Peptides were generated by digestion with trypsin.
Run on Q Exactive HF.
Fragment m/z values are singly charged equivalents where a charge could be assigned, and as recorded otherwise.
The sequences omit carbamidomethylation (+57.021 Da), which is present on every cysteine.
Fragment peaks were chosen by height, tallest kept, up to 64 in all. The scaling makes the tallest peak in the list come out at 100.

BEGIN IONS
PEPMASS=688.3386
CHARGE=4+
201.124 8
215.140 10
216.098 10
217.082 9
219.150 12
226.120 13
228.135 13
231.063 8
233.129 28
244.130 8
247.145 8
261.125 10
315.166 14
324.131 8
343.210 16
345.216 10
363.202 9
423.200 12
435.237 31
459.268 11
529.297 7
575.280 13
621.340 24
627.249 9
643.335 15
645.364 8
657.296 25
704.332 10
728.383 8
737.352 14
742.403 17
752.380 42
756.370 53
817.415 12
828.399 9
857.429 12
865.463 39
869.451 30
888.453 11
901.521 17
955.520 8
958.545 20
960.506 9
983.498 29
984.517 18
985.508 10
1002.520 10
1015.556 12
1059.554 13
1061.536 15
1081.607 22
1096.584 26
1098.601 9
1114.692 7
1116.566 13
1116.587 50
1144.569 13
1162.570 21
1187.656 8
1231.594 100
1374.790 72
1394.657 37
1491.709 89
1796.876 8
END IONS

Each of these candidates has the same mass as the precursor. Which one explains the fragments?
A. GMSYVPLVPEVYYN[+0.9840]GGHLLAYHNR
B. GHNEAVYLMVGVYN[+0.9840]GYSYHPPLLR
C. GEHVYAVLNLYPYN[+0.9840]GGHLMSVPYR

GEHVYAVLNLYPYN[+0.9840]GGHLMSVPYR, candidate C. Looking at matched b and y ions, we get 1 for A, 0 for B and 16 for C.

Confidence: very high, 99%
Peaks accounted for: 228.135 (int LN) | 233.129 (int YP-CO) | 261.125 (int YP) | 324.131 (b3) | 423.200 (b4) | 435.237 (y3) | 621.340 (y5) | 657.296 (b6) | 737.352 (y13-H2O++) | 752.380 (y6) | 756.370 (b7) | 865.463 (y7) | 869.451 (b8) | 983.498 (b9) | 984.517 (y8-H2O) | 1002.520 (y8) | 1096.584 (b10) | 1116.566 (y10) | 1231.594 (y11) | 1394.657 (y12) | 1491.709 (y13)